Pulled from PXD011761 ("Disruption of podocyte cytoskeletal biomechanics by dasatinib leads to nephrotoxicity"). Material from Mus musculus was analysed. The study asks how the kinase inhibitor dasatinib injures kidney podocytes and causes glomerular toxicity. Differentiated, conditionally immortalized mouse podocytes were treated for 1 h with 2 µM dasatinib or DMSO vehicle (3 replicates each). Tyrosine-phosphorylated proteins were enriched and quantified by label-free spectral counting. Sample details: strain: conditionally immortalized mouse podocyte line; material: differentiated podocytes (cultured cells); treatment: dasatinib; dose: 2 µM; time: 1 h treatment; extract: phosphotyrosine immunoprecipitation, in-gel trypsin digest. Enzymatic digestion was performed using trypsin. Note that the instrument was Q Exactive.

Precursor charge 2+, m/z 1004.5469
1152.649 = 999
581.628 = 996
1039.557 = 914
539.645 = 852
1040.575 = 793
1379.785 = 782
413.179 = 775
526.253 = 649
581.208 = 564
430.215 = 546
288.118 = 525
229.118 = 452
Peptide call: LDTEGINLLSSLLLYESK
Posterior probability: 90%
Elemental formula: C90H150N20O31
Calculated monoisotopic mass: 2007.0776 Da
Precursor error: +0.8 ppm
Bond coverage: 5 of 17
Precursor neutral mass: 2007.079 Da
Stretches of unproven order: L1-D2, T3-I6, N7-L8, S10-L14, Y15-K18
Ions assigned: 526.253 is y4 | 1039.557 is y9 | 1152.649 is y10 | 1379.785 is y12 | 229.118 is b2 | 288.118 is internal TEG